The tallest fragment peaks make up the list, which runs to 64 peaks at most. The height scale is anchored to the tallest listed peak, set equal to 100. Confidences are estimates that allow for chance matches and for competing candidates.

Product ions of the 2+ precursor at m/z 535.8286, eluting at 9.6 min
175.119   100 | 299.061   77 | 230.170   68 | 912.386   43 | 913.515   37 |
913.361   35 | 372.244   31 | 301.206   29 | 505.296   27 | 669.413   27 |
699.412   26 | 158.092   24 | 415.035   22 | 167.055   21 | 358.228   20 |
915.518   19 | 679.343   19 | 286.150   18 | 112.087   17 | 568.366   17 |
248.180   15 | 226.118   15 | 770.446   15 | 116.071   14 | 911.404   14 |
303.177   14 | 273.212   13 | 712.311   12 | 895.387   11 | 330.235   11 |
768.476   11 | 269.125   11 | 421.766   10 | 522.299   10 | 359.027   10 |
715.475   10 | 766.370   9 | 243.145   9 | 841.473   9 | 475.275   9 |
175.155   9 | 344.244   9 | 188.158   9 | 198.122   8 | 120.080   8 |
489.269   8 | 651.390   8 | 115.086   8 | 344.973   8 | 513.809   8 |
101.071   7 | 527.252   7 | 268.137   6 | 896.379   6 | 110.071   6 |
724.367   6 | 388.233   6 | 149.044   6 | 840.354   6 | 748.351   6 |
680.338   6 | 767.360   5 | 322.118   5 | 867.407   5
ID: (+229.16)-AAPVTVQR (prob. 99%)
Modified residues: a TMT 6/10/11-plex tag on the N-terminus
Chemical formula: C44[13C]4H84N13[15N]O13
Calculated mass: 1069.6447 Da
Bonds covered: 6 of 7
From protein: Glutathione synthetase (gshB, A0A3T1CIM6)
Residues: 60-67
Species: Qipengyuania flava
Precursor neutral mass: 1069.643 Da
Specificity: one end was not made by the enzyme
Order taken from the database: P3-V4
Ion assignments:
175.119   100 [y1] | 299.061   77 [n/a] | 230.170   68 [cleaved tag] | 912.386   43 [n/a] | 913.515   37 [n/a] |
913.361   35 [n/a] | 372.244   31 [b2] | 301.206   29 [b1] | 505.296   27 [n/a] | 669.413   27 [b5] |
699.412   26 [y6] | 158.092   24 [y1-NH3] | 415.035   22 [n/a] | 167.055   21 [n/a] | 358.228   20 [n/a] |
915.518   19 [n/a] | 679.343   19 [n/a] | 286.150   18 [y2-NH3] | 112.087   17 [R-NH3 immonium] | 568.366   17 [b4] |
248.180   15 [n/a] | 226.118   15 [n/a] | 770.446   15 [y7] | 116.071   14 [n/a] | 911.404   14 [n/a] |
303.177   14 [y2] | 273.212   13 [a1] | 712.311   12 [n/a] | 895.387   11 [n/a] | 330.235   11 [n/a] |
768.476   11 [b6] | 269.125   11 [n/a] | 421.766   10 [n/a] | 522.299   10 [n/a] | 359.027   10 [n/a] |
715.475   10 [n/a] | 766.370   9 [n/a] | 243.145   9 [y4-H2O 2+] | 841.473   9 [n/a] | 475.275   9 [n/a] |
175.155   9 [n/a] | 344.244   9 [n/a] | 188.158   9 [n/a] | 198.122   8 [n/a] | 120.080   8 [n/a] |
489.269   8 [n/a] | 651.390   8 [n/a] | 115.086   8 [n/a] | 344.973   8 [n/a] | 513.809   8 [n/a] |
101.071   7 [Q immonium] | 527.252   7 [n/a] | 268.137   6 [n/a] | 896.379   6 [n/a] | 110.071   6 [n/a] |
724.367   6 [n/a] | 388.233   6 [n/a] | 149.044   6 [n/a] | 840.354   6 [n/a] | 748.351   6 [n/a] |
680.338   6 [n/a] | 767.360   5 [n/a] | 322.118   5 [n/a] | 867.407   5 [n/a]

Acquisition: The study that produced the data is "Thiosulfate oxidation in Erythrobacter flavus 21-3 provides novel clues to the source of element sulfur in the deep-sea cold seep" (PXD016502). Sample: Qipengyuania flava. Cleaved with trypsin. Setup: Q Exactive Plus, HCD.